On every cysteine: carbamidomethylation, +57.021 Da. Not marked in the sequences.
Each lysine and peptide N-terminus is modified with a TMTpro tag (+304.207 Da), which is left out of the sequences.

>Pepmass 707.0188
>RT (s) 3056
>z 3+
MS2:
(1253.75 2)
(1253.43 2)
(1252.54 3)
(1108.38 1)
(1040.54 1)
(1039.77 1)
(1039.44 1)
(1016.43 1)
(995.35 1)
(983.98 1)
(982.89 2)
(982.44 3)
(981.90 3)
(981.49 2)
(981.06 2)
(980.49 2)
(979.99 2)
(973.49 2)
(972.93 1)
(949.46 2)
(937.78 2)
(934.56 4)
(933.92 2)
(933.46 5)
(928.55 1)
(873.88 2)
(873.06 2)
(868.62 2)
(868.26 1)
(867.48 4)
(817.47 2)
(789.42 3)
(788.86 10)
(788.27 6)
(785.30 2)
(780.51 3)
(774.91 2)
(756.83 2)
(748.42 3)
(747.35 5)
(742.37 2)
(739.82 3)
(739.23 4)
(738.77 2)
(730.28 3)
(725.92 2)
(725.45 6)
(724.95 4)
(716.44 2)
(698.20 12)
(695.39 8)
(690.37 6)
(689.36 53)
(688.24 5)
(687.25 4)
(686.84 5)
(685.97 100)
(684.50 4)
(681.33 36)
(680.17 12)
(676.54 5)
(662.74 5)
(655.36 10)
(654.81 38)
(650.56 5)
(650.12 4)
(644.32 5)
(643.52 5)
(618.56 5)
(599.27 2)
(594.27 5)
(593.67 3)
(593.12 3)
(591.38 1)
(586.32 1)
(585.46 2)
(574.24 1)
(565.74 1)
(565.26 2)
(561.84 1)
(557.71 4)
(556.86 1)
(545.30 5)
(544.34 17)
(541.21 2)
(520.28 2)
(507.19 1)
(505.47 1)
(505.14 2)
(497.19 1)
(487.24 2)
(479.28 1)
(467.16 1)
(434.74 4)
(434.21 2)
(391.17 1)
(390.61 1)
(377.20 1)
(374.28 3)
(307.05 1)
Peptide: AEIEGEM(+15.99)GDSHVGLQAR
ID confidence: good
Modifications: oxidation on M7
Monoisotopic mass: 2118.0336 Da
Error: +0.4 ppm
Protein match: Protein RecA (recA, A0ABY3WGF8)
Observed mass: 2118.035 Da
Stretches of unproven order: A1-E4, G5-E6, M7-G8, G13-L14, Q15-R17
Peak assignments:
| m/z | ion |
|---|---|
| 544.34 | y5 |
| 788.86 | b12²⁺ |
| 747.35 | b4 |
| 643.52 | y6 |
| 545.30 | y5+i |
| 933.46 | b6 |
| 867.48 | y8 |
| 982.44 | y9 |
| 1252.54 | b9 |
| 748.42 | b4+i |
| 780.51 | y7 |
| 374.28 | y3 |
| 1253.43 | b9+i |

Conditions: Organism of origin: Streptomyces formicae. Sample conditions: material: whole-cell biomass; medium: SFM agar; time: 5 days growth. Peptides were generated by digestion with trypsin. Setup: Orbitrap Eclipse, CID. The fragment scans are low resolution (about ±0.5 m/z).